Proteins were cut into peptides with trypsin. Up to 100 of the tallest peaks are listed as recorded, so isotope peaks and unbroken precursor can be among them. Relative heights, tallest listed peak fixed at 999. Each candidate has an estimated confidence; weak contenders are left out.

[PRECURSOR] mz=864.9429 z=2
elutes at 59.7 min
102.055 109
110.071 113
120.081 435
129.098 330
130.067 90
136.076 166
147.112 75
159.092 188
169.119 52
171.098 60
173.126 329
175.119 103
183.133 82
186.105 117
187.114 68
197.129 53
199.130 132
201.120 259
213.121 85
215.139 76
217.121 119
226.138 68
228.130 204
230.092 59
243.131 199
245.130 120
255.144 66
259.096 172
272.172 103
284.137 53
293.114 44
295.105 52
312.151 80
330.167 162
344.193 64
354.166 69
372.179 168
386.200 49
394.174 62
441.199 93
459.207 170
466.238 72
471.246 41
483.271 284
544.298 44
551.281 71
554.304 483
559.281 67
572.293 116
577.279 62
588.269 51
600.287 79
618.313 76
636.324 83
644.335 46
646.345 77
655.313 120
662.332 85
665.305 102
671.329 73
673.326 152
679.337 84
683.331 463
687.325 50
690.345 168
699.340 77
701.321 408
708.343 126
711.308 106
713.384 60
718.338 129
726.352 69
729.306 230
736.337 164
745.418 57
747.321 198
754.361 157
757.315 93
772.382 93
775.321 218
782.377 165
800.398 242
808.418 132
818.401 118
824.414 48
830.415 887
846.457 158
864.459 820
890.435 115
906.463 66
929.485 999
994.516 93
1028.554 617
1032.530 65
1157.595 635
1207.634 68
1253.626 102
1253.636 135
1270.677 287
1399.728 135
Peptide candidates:
* SLEELEVVFEAPNPR	0.99
Chemical formula: C77H121N19O26; Calculated monoisotopic mass: 1727.8730 Da; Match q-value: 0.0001; Precursor neutral mass: 1727.871 Da; Stretches of unproven order: S1-E3, F9-E10, P12-N13
Assigned peaks: 102.055 Imm-E, 120.081 Imm-F, 173.126 a2, 175.119 y1, 255.144 y2-NH3, 272.172 y2, 312.151 b3-H2O, 330.167 b3, 354.166 internal LEE-H2O, 372.179 internal LEE, 441.199 b4-H2O, 459.207 b4, 466.238 y4-NH3, 471.246 internal ELEV, 483.271 y4, 544.298 a5, 554.304 y5, 572.293 b5, 683.331 b6-H2O, 800.398 b7, 830.415 y7, 929.485 y8, 1028.554 y9, 1157.595 y10, 1270.677 y11, 1399.728 y12